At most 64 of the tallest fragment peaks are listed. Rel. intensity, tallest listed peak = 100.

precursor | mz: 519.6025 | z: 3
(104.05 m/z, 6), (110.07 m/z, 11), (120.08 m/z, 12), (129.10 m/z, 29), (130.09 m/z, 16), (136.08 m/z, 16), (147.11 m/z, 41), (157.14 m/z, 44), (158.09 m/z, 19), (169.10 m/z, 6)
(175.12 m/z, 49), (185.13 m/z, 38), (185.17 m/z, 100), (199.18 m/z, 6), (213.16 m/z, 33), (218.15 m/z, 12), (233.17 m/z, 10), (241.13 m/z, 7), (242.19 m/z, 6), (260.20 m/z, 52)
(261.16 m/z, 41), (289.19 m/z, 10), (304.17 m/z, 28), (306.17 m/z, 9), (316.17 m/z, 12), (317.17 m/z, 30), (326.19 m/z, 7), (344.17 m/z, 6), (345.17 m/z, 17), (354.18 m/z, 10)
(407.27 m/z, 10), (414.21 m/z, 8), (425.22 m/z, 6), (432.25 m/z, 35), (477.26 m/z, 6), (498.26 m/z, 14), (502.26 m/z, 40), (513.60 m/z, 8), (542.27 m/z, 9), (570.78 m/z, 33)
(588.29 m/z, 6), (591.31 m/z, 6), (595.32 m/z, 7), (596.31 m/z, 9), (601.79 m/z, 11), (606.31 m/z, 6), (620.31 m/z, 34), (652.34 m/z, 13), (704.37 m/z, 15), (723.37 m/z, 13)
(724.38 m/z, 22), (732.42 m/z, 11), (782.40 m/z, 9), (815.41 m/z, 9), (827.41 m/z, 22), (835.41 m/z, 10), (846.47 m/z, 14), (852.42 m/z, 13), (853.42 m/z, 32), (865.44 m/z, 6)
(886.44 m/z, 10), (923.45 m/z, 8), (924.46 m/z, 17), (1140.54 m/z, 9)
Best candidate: QLLMETHATEEVR
Certainty: 85%
Modified residues: none | Chemical formula: C65H109N19O23S | Calculated monoisotopic mass: 1555.7664 Da | Precursor mass error: +12.3 ppm | Bond coverage: 4 of 12 | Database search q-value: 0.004 | Observed mass: 1555.786 Da
Fragment matches:
175.12	y1
853.42	b7
158.09	y1-NH3
924.46	b8
601.79	y10++
110.07	imm. H
835.41	b7-H2O
513.60	prec-H2O+++
344.17	y6-NH3++
104.05	imm. M

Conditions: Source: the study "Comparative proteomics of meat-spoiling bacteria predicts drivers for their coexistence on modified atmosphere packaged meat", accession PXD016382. Experimental condition: material: bacterial cells; medium: meat simulation medium; time: exponential growth phase. Peptides were generated by digestion with trypsin. Acquisition: HCD on Q Exactive HF-X.